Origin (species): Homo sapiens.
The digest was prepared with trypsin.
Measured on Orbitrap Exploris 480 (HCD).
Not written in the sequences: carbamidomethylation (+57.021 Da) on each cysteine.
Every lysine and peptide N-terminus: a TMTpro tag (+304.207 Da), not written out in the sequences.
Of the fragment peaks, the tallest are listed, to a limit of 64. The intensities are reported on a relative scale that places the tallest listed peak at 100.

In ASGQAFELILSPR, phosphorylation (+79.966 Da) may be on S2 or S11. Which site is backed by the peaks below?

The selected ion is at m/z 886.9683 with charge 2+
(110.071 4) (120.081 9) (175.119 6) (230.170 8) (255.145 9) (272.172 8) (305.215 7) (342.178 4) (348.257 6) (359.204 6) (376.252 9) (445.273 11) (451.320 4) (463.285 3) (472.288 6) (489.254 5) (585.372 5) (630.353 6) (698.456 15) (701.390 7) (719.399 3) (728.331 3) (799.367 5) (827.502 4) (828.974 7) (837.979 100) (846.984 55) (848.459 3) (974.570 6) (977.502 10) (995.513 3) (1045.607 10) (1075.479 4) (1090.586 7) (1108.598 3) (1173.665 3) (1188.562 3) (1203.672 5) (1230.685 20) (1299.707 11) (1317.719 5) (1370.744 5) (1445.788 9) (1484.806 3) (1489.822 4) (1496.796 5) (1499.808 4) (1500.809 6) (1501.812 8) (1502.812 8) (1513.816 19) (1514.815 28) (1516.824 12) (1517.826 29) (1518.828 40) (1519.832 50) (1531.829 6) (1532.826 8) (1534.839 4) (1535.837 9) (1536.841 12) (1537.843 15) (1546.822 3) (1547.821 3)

The modification is assigned to S2: AS[Phospho]GQAFELILSPR. It is S2, and not S11, that fits y6 at 698.456, y9 at 1045.607 and y11 at 1230.685.

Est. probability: 0.99
Peak assignments:
  120.081 immonium F
  175.119 y1
  255.145 y2-NH3
  272.172 y2
  305.215 tag ion
  342.178 y3-NH3
  348.257 a1
  359.204 y3
  376.252 b1
  445.273 b2-H3PO4
  472.288 y4
  585.372 y5
  630.353 b4-H3PO4
  698.456 y6
  701.390 b5-H3PO4
  728.331 b4
  799.367 b5
  827.502 y7
  837.979 precursor-H3PO4^2+
  848.459 b6-H3PO4
  974.570 y8
  977.502 b7-H3PO4
  1045.607 y9
  1075.479 b7
  1090.586 b8-H3PO4
  1173.665 y10
  1188.562 b8
  1203.672 b9-H3PO4
  1230.685 y11
  1299.707 y12-H3PO4